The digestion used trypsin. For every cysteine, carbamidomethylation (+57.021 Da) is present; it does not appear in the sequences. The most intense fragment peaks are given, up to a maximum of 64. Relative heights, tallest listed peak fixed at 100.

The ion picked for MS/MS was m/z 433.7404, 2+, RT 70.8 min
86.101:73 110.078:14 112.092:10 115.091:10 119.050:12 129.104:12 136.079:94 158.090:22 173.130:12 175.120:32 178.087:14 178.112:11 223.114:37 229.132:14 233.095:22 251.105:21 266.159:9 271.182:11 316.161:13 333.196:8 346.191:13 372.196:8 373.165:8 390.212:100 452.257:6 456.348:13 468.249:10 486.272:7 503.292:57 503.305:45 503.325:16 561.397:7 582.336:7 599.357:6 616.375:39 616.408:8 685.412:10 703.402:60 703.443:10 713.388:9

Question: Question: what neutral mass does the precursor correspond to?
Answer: 865.466 Da, where the mass equals 2 times (m/z − 1.00728).

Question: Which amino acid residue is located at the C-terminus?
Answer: Arginine (R)

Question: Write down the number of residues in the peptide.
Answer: It contains 8 residues.

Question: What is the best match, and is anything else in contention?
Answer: YSLIGSAR
ID confidence: near certain

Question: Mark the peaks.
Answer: 390.21 is y4; 703.40 is y7; 503.29 is y5; 616.38 is y6; 175.12 is y1; 158.09 is y1-NH3; 233.10 is b2-H2O; 251.11 is b2; 229.13 is y2-NH3; 316.16 is y3-NH3; 685.41 is y7-H2O; 372.20 is y4-H2O; 486.27 is y5-NH3; 599.36 is y6-NH3

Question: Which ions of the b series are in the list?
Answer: b2.

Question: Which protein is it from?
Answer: NADH-quinone oxidoreductase subunit H (nuoH, O25857, Helicobacter pylori), residues 144 to 151.

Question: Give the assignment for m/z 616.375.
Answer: m/z 616.375 is due to y6, that is, the last 6 residues (LIGSAR), charge 1+.

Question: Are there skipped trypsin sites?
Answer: None were missed.